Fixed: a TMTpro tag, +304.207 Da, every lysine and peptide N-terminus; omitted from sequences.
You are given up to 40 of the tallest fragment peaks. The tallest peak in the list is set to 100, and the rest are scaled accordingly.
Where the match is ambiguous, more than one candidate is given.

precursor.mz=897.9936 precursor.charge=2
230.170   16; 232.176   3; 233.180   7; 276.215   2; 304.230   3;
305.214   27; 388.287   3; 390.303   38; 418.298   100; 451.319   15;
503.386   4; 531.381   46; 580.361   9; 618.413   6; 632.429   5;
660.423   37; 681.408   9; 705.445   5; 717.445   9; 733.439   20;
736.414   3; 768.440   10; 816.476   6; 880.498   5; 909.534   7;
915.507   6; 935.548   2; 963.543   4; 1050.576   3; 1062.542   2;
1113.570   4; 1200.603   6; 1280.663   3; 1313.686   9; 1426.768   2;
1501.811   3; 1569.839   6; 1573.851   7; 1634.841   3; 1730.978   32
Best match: ILSDM[+15.9949]FSTEK
Confidence: 99%
Close rivals: nothing close
Modified residues: oxidation on M5
Molecular formula: C67[13C]14H133N13[15N]4O25S
Calculated monoisotopic mass: 1793.9730 Da
Matched intensity: 68%
Bond coverage: 9 of 9
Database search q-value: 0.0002
Order not fixed by the main ion series: none
Fragment matches: 451.319 y(1), 580.361 y(2), 681.408 y(3), 768.440 y(4), 915.507 y(5), 1062.542 y(6), 418.298 b(1), 531.381 b(2), 618.413 b(3), 733.439 b(4), 1113.570 y(7)-CH4SO, 1200.603 y(8)-CH4SO, 1313.686 y(9)-CH4SO, 816.476 b(5)-CH4SO, 963.543 b(6)-CH4SO, 1050.576 b(7)-CH4SO, 1280.663 b(9)-CH4SO, 390.303 a(1), 503.386 a(2), 705.445 a(4), 305.214 tag ion

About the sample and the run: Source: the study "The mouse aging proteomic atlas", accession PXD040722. The sample was sourced from Mus musculus. Recorded for this sample: strain: C57BL/6J; genotype: wild type; mixed in run: ages 6, 15, 24 and 30 months. Enzyme used for proteolysis: trypsin. Instrument for these spectra: Orbitrap Fusion Lumos.